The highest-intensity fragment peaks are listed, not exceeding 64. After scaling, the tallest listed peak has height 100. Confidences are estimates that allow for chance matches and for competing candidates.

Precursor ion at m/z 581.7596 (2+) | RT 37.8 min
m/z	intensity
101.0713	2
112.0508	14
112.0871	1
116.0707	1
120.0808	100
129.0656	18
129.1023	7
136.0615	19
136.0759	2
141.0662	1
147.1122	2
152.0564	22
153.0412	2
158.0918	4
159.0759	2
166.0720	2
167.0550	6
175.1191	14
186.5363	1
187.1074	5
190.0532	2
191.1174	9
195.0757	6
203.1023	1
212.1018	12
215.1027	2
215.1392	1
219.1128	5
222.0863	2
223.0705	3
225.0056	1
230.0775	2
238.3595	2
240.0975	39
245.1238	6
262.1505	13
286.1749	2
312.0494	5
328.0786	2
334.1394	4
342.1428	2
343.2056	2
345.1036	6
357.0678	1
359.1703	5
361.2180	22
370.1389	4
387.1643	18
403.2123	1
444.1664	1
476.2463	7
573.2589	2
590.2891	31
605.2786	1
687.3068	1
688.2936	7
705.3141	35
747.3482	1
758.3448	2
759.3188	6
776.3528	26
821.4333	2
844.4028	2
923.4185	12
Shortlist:
1) (-17.03)-QQFADNDVSR (confident, 99%)
Modifications: cyclisation to pyroglutamate on the N-terminus
Elemental formula: C48H71N15O19
Monoisotopic mass: 1161.5051 Da
Mass error: -0.4 ppm
Bonds covered: 8 of 9
Source protein: Peroxisomal multifunctional enzyme type 2 (HSD17B4, P51659)
Location: 546-555
Taxon: Homo sapiens
Measured neutral mass: 1161.505 Da
Fragment annotation: 101.0713 (Q immonium), 112.0871 (R-NH3 immonium), 120.0808 (F immonium), 158.0918 (y1-NH3), 175.1191 (y1), 187.1074 (internal VS), 191.1174 (internal FA-CO), 212.1018 (a2), 215.1027 (internal DV), 219.1128 (internal FA), 222.0863 (b2-H2O), 223.0705 (b2-NH3), 230.0775 (internal DN), 240.0975 (b2), 245.1238 (y2-NH3), 262.1505 (y2), 334.1394 (internal FAD), 343.2056 (y3-H2O), 345.1036 (internal DND), 359.1703 (a3), 361.2180 (y3), 370.1389 (b3-NH3), 387.1643 (b3), 476.2463 (y4), 573.2589 (y5-NH3), 590.2891 (y5), 687.3068 (y6-H2O), 688.2936 (y6-NH3), 705.3141 (y6), 758.3448 (y7-H2O), 759.3188 (y7-NH3), 776.3528 (y7), 923.4185 (y8)

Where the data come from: The material is from Homo sapiens. The study characterises protein phosphorylation changes in human primary macrophages infected with influenza A virus (H3N2 Udorn) for 6 hours, compared with uninfected cells. Digested lysates were fractionated by strong cation exchange, and the fractions were phosphopeptide-enriched and analysed by LC-MS/MS. Sample conditions: material: primary macrophages; treatment: uninfected; time: 6 h; extract: phosphopeptide enrichment (iron affinity); method: Q Exactive positive DDA top10 HCD, 110 min gradient. The spectra were recorded with HCD fragmentation.